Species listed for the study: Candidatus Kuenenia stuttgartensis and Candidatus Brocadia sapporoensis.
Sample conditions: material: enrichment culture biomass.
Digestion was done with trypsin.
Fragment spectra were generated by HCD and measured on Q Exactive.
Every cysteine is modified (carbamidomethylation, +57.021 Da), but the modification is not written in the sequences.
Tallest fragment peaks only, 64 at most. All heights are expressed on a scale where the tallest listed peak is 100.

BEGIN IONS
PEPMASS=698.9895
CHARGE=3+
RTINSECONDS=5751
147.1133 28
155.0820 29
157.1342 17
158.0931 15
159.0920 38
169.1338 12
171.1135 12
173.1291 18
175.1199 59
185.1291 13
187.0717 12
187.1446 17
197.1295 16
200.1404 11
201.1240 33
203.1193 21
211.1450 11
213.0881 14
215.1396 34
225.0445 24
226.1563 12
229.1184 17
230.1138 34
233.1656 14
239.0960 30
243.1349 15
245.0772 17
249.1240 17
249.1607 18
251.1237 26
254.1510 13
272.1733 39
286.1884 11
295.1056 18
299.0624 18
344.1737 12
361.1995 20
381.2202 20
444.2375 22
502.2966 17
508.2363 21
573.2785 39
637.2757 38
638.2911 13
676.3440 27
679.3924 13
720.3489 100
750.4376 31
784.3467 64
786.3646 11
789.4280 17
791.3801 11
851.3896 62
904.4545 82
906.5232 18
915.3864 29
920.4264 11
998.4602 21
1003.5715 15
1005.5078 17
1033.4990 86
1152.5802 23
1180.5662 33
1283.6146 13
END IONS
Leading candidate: LYRENLDEFMFEM(+15.99)WR
Assignment confidence: 0.99
PTMs: oxidation on M13
Molecular formula: C95H135N23O27S2
Theoretical neutral mass: 2093.9339 Da
Precursor mass error: +6.1 ppm
Explained intensity: 51%
Cleavages seen: 10 of 14
Protein: Putative hydroxylamine oxidoreductase hao (hao, Q1Q5N7)
Residues: 392-406
Species: Kuenenia stuttgartiensis
Order not shown by the fragments: L1-N5
Ion assignments:
175.1199	y1
361.1995	y2
508.2363	y3
637.2757	y4
784.3467	y5
915.3864	y6
676.3440	b5
789.4280	b6
904.4545	b7
1033.4990	b8
1180.5662	b9
158.0931	y1-NH3
344.1737	y2-NH3
444.2375	y3-CH4SO
573.2785	y4-CH4SO
720.3489	y5-CH4SO
851.3896	y6-CH4SO
998.4602	y7-CH4SO
249.1607	a2
1005.5078	a8
159.0920	imm. W